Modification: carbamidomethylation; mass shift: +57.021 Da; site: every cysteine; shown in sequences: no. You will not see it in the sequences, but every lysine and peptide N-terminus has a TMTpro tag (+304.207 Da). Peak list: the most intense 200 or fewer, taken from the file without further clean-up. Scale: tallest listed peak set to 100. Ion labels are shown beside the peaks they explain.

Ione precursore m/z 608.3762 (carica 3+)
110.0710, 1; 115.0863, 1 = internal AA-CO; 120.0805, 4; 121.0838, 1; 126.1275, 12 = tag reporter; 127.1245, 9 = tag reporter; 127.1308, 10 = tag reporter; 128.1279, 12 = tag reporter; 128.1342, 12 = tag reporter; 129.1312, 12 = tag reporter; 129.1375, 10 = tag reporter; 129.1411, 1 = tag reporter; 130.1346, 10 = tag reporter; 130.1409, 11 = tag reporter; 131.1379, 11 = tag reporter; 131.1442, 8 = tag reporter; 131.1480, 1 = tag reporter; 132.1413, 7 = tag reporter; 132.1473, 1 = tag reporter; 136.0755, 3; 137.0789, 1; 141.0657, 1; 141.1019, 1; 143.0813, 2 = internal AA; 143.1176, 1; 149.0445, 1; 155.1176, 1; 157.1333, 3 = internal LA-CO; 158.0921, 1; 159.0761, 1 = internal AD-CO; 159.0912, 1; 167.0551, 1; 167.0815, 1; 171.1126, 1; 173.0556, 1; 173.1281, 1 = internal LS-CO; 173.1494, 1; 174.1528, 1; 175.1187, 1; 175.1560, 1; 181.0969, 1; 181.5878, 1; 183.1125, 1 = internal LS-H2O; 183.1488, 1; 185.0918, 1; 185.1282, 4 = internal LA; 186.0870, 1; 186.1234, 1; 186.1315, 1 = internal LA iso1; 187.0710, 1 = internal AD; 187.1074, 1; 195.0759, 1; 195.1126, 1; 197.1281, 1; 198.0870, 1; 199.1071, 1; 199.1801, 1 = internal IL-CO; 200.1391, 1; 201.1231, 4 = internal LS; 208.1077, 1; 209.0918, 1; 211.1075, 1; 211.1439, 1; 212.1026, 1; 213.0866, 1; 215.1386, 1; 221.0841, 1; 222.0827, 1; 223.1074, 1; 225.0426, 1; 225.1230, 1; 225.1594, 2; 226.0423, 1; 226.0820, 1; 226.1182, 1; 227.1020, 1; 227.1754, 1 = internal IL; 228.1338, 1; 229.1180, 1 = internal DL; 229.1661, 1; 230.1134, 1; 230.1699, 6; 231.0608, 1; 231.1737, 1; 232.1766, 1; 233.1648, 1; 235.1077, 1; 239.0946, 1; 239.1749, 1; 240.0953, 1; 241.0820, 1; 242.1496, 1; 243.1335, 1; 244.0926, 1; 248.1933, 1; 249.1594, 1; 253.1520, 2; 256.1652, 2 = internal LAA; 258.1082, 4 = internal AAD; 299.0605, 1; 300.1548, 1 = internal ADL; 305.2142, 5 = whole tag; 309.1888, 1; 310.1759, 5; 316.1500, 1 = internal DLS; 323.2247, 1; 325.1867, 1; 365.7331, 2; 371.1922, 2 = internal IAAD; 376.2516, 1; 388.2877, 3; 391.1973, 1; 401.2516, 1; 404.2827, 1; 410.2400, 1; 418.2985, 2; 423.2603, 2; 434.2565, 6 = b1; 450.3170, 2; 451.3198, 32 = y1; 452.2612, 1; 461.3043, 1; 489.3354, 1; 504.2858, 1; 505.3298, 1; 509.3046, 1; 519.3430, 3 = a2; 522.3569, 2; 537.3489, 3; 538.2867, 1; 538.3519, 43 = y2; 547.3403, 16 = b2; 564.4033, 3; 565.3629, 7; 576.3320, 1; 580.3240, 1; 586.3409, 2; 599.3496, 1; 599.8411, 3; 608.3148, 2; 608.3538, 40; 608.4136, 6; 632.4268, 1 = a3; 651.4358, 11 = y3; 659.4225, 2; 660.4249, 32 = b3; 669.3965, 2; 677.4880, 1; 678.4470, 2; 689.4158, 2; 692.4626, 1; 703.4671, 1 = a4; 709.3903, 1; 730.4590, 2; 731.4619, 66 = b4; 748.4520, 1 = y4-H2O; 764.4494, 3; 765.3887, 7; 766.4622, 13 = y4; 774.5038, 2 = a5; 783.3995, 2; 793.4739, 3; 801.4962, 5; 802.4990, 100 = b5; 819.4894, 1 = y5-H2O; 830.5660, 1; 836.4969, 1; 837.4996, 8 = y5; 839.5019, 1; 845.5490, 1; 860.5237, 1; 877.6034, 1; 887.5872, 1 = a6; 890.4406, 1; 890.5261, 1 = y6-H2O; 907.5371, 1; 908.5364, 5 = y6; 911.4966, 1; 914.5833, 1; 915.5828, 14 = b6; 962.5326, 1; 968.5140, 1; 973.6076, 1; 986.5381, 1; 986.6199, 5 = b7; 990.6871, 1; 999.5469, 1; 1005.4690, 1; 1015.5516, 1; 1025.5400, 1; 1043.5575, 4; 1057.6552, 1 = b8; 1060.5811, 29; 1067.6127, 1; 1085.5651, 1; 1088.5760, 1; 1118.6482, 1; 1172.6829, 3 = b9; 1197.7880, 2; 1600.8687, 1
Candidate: EILAAIAADLSK - very strong, 99%
Formula: C70[13C]14H145N15[15N]4O24
Theoretical neutral mass: 1822.1061 Da
Error: +0.4 ppm
Share of listed intensity explained: 70%

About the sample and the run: The origin of the sample is Mus musculus. Experimental condition: material: chondrocytes; extract: total protein (unenriched); fraction: 05. Digestion enzyme: trypsin. The data come from Orbitrap Fusion Lumos.